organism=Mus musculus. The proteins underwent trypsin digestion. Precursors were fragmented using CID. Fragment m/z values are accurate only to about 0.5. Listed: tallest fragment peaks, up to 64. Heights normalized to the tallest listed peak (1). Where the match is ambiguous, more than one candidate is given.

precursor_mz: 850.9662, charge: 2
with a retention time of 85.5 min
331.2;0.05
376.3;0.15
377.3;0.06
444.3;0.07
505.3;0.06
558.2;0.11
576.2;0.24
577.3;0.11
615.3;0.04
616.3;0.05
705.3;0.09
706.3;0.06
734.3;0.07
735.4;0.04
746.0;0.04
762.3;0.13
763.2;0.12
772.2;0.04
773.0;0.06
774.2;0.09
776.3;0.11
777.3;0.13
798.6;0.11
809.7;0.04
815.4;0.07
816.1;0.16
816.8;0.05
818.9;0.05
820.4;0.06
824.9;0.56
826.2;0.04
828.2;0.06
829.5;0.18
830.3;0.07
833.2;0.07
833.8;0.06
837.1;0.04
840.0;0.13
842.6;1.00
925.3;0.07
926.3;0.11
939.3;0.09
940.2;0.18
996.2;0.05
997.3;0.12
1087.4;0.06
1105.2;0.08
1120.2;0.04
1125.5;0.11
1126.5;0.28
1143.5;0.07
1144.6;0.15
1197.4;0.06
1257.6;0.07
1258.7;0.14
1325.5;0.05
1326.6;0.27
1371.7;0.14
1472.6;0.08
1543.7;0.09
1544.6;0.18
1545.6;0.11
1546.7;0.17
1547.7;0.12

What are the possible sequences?
[TMT6plex]-TLNGFYAEAEK[TMT6plex] (prob. 99%)

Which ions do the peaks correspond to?
331.2 is b(1); 376.3 is y(1); 444.3 is b(2); 505.3 is y(2); 558.2 is b(3); 576.2 is y(3); 577.3 is y(3)+i; 615.3 is b(4); 705.3 is y(4); 734.3 is a(5); 762.3 is b(5); 776.3 is y(5); 925.3 is b(6); 939.3 is y(6); 1125.5 is b(8); 1126.5 is y(8)-NH3; 1143.5 is y(8); 1257.6 is y(9); 1325.5 is b(10)

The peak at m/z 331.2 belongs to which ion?
The ion b(1) gives the peak at m/z 331.2; it corresponds to the first residue (T), charge 1+.